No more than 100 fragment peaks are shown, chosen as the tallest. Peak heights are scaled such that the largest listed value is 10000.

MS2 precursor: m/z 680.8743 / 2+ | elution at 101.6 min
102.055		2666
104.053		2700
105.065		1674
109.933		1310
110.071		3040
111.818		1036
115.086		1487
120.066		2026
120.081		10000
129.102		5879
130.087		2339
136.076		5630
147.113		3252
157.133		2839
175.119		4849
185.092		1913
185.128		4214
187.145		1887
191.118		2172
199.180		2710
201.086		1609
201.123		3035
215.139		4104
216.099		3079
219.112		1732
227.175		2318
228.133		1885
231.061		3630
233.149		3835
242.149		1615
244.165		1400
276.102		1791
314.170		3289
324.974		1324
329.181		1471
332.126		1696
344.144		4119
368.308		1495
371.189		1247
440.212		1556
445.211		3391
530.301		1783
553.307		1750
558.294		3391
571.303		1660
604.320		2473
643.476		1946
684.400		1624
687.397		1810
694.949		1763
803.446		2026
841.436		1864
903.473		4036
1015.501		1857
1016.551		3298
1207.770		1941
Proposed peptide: LAEMLPSVSSILT, confident
Formula: C60H105N13O20S; Theoretical neutral mass: 1359.7320 Da; Intensity explained: 28%; Bond coverage: 7 of 12; Taxon: Mus musculus; Measured neutral mass: 1359.734 Da
Marked peaks: 102.055 -> y_1-H2O | 104.053 -> immonium M | 120.066 -> y_1 | 157.133 -> a_2 | 185.128 -> b_2 | 215.139 -> y_2-H2O | 233.149 -> y_2 | 314.170 -> b_3 | 332.126 -> AEM internal | 371.189 -> PSVS internal | 445.211 -> b_4 | 530.301 -> a_5 | 558.294 -> b_5 | 803.446 -> y_8 | 1015.501 -> b_10

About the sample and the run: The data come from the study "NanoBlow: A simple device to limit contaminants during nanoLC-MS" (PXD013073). This one is from Mus musculus. Conditions of this sample: material: brain tryptic digest; dose: 100 ng peptide injected. The proteins underwent trypsin digestion. MS2 spectra: HCD, acquired on Q Exactive.